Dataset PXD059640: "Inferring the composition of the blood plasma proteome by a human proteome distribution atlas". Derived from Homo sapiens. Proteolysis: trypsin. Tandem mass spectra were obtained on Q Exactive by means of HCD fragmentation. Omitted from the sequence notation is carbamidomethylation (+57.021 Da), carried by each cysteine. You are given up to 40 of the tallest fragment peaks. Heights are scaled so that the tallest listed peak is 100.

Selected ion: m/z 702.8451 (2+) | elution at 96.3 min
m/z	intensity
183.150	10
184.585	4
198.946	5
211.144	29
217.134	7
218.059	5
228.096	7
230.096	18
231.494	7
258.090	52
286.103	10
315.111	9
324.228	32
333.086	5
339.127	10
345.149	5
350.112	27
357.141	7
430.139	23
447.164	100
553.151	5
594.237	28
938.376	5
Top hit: ESSALPLLFPCGN
Match probability: 90%
Elemental formula: C62H97N15O20S; Error: +0.1 ppm; Share of listed intensity explained: 86%; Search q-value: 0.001; Specificity: one end was not made by the enzyme; Order not fixed by the main ion series: E1-L8, C11-N13
Fragment matches: y3 +CGN at 350.112 | y4 +P at 447.164 | y5 +F at 594.237 | y3-17 at 333.086 | y4-17 at 430.139 | b3-18 at 286.103 | b4-18 at 357.141 | int(LP-28) at 183.150 | int(LP) at 211.144 | int(CG) at 218.059 | int(PC-28) at 230.096 | int(PC) at 258.090 | int(PCG) at 315.111 | int(LPL) at 324.228